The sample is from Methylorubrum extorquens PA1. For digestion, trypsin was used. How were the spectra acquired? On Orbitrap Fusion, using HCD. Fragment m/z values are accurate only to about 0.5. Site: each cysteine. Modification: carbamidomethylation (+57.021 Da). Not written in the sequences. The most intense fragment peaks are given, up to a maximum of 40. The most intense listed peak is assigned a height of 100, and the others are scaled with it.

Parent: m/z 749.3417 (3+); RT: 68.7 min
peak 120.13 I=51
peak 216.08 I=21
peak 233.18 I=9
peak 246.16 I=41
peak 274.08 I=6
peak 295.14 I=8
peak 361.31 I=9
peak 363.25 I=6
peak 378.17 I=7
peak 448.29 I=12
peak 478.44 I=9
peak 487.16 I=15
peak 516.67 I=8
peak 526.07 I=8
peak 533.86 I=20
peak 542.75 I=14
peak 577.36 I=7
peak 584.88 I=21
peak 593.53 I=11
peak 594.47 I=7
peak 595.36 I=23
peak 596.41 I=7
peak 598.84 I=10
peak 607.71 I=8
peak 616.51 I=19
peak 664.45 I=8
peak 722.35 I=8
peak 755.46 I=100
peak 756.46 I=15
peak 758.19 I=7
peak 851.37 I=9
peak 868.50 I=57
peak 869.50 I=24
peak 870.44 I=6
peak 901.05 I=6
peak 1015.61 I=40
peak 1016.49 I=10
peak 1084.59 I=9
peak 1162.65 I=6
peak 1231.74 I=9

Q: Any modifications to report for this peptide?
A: No reportable modification.

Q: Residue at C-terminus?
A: The residue is arginine (R).

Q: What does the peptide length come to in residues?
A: Residue count: 19.

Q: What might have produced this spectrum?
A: TNFPHSANSQFFICFSDAR (confidence 99%)

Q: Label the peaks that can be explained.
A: 246.16: y2 +AR | 361.31: y3 +D | 448.29: y4 +S | 595.36: y5 +F | 868.50: y7 +IC | 1015.61: y8 +F | 1162.65: y9 +F | 216.08: b2 +TN | 363.25: b3 +F | 1084.59: b10 | 542.75: b10^2 | 1231.74: b11 +F | 616.51: b11^2 | 577.36: y5-18 | 533.86: b10-18^2 | 755.46: y6 or b7 | 120.13: immonium F | 596.41: y5 M+1 | 1016.49: y8 M+1

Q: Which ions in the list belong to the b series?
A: b2, b3, b10 and b11.

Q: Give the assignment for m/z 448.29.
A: Ion: y4. m/z: 448.29. Corresponds to the last 4 residues (SDAR), charge 1+.